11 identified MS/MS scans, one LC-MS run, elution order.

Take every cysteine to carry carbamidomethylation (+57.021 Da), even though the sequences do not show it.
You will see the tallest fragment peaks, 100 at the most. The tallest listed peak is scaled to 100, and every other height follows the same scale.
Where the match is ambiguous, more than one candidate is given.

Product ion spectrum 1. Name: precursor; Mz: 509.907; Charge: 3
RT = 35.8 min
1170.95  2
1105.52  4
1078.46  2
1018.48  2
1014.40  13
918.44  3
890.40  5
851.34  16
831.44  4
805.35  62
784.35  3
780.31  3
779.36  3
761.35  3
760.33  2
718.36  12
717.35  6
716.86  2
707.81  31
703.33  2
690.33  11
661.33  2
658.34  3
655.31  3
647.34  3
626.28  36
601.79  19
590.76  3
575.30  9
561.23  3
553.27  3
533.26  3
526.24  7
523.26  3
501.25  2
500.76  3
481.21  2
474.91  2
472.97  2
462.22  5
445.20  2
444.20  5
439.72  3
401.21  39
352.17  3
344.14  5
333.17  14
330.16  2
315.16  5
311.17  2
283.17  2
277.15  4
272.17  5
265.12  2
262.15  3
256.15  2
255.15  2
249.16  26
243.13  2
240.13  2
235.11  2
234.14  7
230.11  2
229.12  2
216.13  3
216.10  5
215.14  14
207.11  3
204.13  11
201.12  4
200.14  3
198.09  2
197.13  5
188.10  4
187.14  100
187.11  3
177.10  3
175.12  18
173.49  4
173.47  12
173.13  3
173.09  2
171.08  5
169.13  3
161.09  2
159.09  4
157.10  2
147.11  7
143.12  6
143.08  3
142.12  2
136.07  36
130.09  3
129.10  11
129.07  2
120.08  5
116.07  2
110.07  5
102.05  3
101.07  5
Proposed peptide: IYAESYERDPER - 99%
Share of listed intensity explained: 28% | Bond coverage: 6 of 11 | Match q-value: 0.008 | Measured neutral mass: 1526.699 Da | Order taken from the database: S5-D9, P10-E11
Explained peaks:
102.05: imm(E)
136.07: imm(Y)
175.12: y1
249.16: a2
277.15: b2
401.21: y3
526.24: y8^2
590.76: y9^2
626.28: y10^2
655.31: y5-NH3
707.81: y11^2
784.35: y6-NH3

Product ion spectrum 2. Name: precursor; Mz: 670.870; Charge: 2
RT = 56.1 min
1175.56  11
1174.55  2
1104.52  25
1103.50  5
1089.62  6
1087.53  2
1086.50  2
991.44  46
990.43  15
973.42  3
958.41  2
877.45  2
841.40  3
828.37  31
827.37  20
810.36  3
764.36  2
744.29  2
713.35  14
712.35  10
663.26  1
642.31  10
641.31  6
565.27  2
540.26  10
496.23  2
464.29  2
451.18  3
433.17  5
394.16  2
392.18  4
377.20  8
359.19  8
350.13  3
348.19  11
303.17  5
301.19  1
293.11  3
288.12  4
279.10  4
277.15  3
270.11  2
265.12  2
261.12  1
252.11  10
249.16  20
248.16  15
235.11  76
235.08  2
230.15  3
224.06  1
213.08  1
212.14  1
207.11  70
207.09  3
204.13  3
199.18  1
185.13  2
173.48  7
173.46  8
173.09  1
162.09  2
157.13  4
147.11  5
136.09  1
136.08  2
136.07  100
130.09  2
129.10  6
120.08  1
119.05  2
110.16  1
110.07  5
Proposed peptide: HNPTNSILFLGK - 90%
Share of listed intensity explained: 7% | Bond coverage: 5 of 11 | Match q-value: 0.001 | Protein's organism: Labeo rohita | Measured neutral mass: 1339.725 Da | Order taken from the database: H1-N2, P3-I7, F9-L10
Explained peaks:
110.07: imm(H)
120.08: imm(F)
129.10: y1-H2O
130.09: y1-NH3
147.11: y1
204.13: y2
235.08: b2-NH3
252.11: b2
764.36: b7
877.45: b8
1089.62: y10

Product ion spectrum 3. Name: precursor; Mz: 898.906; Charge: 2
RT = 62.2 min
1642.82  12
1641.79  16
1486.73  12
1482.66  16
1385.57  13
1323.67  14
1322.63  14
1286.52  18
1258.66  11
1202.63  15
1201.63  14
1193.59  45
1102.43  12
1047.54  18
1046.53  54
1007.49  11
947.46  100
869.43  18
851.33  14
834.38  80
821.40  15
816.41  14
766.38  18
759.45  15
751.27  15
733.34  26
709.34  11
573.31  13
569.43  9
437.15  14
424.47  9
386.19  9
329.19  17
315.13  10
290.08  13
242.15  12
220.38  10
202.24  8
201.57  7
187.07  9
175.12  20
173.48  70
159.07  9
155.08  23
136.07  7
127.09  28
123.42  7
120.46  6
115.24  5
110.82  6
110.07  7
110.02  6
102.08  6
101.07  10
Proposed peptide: DAQCEFVITCNQGVR - 99%
Share of listed intensity explained: 45% | Bond coverage: 10 of 14 | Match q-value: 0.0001 | Protein's organism: Labeo rohita | Measured neutral mass: 1795.797 Da | Order taken from the database: D1-A2, N11-V14
Explained peaks:
101.07: imm(Q)
159.07: a2
175.12: y1
187.07: b2
290.08: internal CE
315.13: b3
573.31: y5
733.34: y6
751.27: b6
834.38: y7
947.46: y8
1046.53: y9
1193.59: y10
1322.63: y11
1482.66: y12

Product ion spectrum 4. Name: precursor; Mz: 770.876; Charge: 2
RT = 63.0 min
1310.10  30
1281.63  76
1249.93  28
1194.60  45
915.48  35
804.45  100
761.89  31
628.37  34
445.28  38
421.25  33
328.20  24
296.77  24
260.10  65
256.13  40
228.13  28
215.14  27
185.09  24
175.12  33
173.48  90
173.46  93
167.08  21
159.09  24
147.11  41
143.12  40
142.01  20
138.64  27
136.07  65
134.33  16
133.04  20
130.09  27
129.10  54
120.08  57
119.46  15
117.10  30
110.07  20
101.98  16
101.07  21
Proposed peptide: VCSFDQPYVNAIK - 90%
Share of listed intensity explained: 46% | Bond coverage: 5 of 12 | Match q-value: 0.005 | Measured neutral mass: 1539.737 Da | Order taken from the database: V1-C2, F4-Q6, P7-V9, N10-I12
Explained peaks:
101.07: imm(Q)
120.08: imm(F)
129.10: y1-H2O
130.09: y1-NH3
133.04: imm(C(cam))
136.07: imm(Y)
147.11: y1
260.10: b2
445.28: y4
804.45: y7
915.48: y8-NH3
1194.60: y10
1281.63: y11

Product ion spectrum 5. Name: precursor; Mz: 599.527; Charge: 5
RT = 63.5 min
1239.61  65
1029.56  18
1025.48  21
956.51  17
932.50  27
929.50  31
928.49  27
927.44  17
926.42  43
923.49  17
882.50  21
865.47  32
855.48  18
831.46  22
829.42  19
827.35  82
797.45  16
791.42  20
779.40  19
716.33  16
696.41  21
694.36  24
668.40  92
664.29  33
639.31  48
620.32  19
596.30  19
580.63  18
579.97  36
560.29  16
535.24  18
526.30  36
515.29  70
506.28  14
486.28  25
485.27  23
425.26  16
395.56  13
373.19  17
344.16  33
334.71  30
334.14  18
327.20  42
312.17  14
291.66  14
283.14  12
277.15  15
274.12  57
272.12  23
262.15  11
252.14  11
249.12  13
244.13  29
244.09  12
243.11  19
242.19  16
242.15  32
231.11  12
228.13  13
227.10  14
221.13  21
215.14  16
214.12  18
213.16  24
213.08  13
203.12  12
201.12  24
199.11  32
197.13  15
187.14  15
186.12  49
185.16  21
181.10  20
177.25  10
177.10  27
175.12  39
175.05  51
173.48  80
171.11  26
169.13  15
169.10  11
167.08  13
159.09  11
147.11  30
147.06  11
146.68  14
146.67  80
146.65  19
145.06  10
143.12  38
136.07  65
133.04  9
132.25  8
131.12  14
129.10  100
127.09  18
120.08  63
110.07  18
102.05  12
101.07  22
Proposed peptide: LKDQPVTNQLQFTLKPTEDTGLTIHR - 90%
Share of listed intensity explained: 16% | Bond coverage: 11 of 25 | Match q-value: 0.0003 | Protein's organism: Labeo rohita | Measured neutral mass: 2992.599 Da | Order taken from the database: L1-K2, D3-Q4, V6-F12, T13-K15, P16-D19, G21-L22
Explained peaks:
101.07: imm(Q)
102.05: imm(E)
110.07: imm(H)
120.08: imm(F)
175.12: y1
242.19: b2
291.66: b5^2
312.17: y2
425.26: y3
485.27: b4
526.30: y4
620.32: y11^2
696.41: y6
791.42: y14^2
797.45: y7
1239.61: y11

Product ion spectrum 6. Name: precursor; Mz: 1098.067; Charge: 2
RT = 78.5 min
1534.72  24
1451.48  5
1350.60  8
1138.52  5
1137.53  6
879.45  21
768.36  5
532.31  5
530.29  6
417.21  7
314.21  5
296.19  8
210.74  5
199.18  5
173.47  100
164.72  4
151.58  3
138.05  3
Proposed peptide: IISVTFPSNVEEPSYSANIK - 90%
Share of listed intensity explained: 33% | Bond coverage: 5 of 19 | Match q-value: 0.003 | Protein's organism: Labeo rohita | Measured neutral mass: 2194.119 Da | Order taken from the database: I1-S3, V4-F6, P7-V10, P13-Y15, S16-K20
Explained peaks:
199.18: a2
296.19: b3-H2O
314.21: b3
532.31: y5
879.45: y8
1137.53: y10
1534.72: y14

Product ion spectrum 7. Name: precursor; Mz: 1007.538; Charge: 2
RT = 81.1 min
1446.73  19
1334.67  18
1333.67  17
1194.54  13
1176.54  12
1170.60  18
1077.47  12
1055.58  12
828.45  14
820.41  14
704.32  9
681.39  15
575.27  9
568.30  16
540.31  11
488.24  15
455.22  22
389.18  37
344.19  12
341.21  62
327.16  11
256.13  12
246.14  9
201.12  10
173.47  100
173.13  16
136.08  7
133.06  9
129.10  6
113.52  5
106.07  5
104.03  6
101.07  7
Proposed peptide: SPAAQLLYDLNPDFKPPK - 90%
Share of listed intensity explained: 51% | Bond coverage: 9 of 17 | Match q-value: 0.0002 | Measured neutral mass: 2013.061 Da | Order taken from the database: S1-A3, L10-N11, P12-K15, P16-K18
Explained peaks:
101.07: imm(Q)
129.10: y1-H2O
136.08: imm(Y)
256.13: b3
327.16: b4
341.21: y3
455.22: b5
488.24: internal PDFK
540.31: a6
568.30: b6
681.39: b7
828.45: y7
1055.58: y9
1170.60: y10
1333.67: y11
1334.67: y11 13C
1446.73: y12

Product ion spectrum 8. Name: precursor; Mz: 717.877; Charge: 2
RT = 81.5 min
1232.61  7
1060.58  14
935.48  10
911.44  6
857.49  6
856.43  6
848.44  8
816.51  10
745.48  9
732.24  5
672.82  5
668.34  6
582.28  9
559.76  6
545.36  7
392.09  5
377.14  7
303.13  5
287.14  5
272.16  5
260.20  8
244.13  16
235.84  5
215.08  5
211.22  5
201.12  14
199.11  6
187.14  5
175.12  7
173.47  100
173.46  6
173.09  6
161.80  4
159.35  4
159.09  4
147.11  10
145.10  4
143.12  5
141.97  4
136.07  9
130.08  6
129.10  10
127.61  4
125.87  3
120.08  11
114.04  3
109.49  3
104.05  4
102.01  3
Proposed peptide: SGVMDEASIATILK - 99%
Share of listed intensity explained: 24% | Bond coverage: 7 of 13 | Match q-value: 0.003 | Protein's organism: Labeo rohita | Measured neutral mass: 1433.739 Da | Order taken from the database: S1-V3, D5-E6, S8-I9, A10-I12
Explained peaks:
104.05: imm(M)
129.10: y1-H2O
130.08: y1-NH3
147.11: y1
244.13: b3
260.20: y2
272.16: internal ASI
545.36: y5
745.48: y7
816.51: y8
1060.58: y10

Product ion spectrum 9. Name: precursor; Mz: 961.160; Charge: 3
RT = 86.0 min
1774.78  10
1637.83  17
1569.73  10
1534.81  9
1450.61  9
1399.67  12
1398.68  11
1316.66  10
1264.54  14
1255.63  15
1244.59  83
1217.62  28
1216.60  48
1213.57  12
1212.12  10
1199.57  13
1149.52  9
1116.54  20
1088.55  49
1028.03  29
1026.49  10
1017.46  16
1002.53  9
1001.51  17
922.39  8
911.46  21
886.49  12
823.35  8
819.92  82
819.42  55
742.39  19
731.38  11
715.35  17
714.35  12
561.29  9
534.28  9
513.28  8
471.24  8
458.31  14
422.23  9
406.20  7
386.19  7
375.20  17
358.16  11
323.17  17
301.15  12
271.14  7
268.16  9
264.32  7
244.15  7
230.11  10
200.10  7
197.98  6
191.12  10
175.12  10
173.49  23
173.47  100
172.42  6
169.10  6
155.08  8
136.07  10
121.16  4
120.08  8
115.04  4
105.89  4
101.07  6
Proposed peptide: AFDPFRGPEVQPGPAVQSDAEIDALVR - 90%
Share of listed intensity explained: 51% | Bond coverage: 10 of 26 | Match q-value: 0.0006 | Measured neutral mass: 2880.458 Da | Order taken from the database: A1-E9, P12-G13, P14-V16, A20-D23, A24-V26
Explained peaks:
101.07: imm(Q)
120.08: imm(F)
175.12: y1
191.12: a2
268.16: internal PAV
323.17: internal PGPA
358.16: internal EID
422.23: internal PGPAV
458.31: y4
742.39: y14^2
819.42: y16^2
819.92: y16^2 13C
886.49: y8
1001.51: y9
1017.46: b9
1088.55: y10
1116.54: b10
1199.57: y11-NH3
1216.60: y11
1217.62: y23-NH3^2
1244.59: b11
1398.68: b13
1637.83: y16

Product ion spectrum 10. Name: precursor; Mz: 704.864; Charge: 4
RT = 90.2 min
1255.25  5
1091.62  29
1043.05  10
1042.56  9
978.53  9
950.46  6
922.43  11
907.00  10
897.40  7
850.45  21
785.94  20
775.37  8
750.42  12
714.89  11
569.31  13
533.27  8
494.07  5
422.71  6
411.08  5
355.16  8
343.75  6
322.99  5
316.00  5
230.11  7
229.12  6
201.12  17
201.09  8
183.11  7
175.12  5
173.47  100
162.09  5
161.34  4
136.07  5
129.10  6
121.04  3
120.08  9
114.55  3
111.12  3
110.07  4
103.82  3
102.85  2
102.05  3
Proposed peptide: EVSGCTVEAALEAASLHPAQLLGISHR - 90%
Share of listed intensity explained: 41% | Bond coverage: 10 of 26 | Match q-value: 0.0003 | Protein's organism: Labeo rohita | Measured neutral mass: 2815.427 Da | Order taken from the database: E1-V2, S3-V7, E8-A10, S15-H17, P18-L22, G23-H26
Explained peaks:
102.05: a1
110.07: imm(H)
175.12: y1
201.12: a2
229.12: b2
230.11: internal AAS
355.16: b4-H2O
569.31: y5
714.89: y13^2
750.42: y14^2
785.94: y15^2
850.45: y16^2
907.00: y17^2
1042.56: y20^2
1091.62: y10

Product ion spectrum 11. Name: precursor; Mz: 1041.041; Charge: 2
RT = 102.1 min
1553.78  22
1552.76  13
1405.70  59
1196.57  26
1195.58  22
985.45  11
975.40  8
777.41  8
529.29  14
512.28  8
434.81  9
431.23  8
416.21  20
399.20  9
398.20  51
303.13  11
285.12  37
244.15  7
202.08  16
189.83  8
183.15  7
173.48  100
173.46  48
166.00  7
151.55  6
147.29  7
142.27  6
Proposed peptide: NSTIIFPLPIDMMQSFVK - 90%
Share of listed intensity explained: 51% | Bond coverage: 7 of 17 | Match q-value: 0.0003 | Protein's organism: Labeo rohita | Measured neutral mass: 2080.067 Da | Order taken from the database: N1-S2, P7-L8, P9-I10, D11-K18
Explained peaks:
202.08: b2
285.12: b3-H2O
303.13: b3
398.20: b4-H2O
416.21: b4
529.29: b5
985.45: y8
1195.58: y10
1405.70: y12
1552.76: y13
1553.78: y13 13C

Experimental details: Sample: Labeo rohita. Sample details: material: intestine tissue; treatment: vehicle (PBS injection); time: 48 hours post infection. Cleavage enzyme: trypsin. How were the spectra acquired? On Orbitrap Fusion, using HCD.